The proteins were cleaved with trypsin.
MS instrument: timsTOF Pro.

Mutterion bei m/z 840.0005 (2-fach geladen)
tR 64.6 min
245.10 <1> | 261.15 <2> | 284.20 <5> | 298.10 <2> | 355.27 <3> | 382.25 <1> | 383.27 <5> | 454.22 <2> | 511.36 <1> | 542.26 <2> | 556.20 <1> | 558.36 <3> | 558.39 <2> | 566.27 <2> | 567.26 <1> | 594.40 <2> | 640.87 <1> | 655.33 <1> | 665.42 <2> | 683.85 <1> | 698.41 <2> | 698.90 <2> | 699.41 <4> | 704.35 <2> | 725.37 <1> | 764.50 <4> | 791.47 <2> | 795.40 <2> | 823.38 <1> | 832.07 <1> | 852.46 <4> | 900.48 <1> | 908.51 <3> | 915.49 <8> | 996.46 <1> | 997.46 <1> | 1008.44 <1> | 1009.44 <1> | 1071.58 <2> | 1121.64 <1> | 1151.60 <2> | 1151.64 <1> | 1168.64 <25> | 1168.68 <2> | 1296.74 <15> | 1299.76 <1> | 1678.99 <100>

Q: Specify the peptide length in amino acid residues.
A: The peptide is 16 residues long.

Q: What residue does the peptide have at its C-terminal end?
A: Lysine, written K.

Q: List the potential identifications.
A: VAIVKPGVPMEIALNK - 0.99

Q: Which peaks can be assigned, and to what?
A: 261.15 y2, 284.20 b3, 355.27 a4, 383.27 b4, 511.36 b5, 542.26 internal PMEIA, 558.36 y5, 665.42 b7, 698.41 y13++, 764.50 b8, 915.49 y8, 1071.58 y10, 1121.64 b11, 1151.60 y11-NH3, 1168.64 y11, 1296.74 y12, 1678.99 parent

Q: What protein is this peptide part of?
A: Hypoxia up-regulated protein 1 (GSONMT00077567001, A0A060VZD9, Oncorhynchus mykiss), residues 66 to 81 (shared; other genes: 15).

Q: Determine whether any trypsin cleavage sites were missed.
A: None.